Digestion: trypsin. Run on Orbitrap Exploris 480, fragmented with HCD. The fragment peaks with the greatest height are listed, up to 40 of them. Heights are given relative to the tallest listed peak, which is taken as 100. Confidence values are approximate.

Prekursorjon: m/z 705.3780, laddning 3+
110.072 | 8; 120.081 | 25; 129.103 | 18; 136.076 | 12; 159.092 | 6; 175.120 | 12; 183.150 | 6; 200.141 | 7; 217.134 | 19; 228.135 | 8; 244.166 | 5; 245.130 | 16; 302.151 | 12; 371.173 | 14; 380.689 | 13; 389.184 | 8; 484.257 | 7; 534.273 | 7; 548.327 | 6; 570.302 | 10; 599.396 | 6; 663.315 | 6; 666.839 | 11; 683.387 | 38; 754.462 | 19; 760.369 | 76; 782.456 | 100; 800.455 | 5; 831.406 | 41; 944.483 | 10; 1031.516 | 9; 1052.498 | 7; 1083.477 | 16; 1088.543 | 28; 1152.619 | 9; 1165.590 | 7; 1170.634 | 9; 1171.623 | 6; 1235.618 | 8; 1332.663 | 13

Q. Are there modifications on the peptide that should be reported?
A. No reportable modification.

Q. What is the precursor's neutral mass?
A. A neutral mass of 2113.112 Da follows from (m/z − 1.00728) × 3.

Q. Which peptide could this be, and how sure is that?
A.
#1 NRLDALVPFGSLAPEVMER, 99%

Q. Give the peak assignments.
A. imm. F 120.08, y1 175.12, int PF-CO 217.13, int PF 245.13, int PFG 302.15, y6^2 380.69, int PFGS 389.18, y4 534.27, b5 570.30, y5 663.32, y12^2 666.84, b6 683.39, a7 754.46, y6 760.37, b7 782.46, y7 831.41, y8 944.48, y9 1031.52, y10 1088.54, b11-H2O 1152.62, b11 1170.63, y11 1235.62, y12 1332.66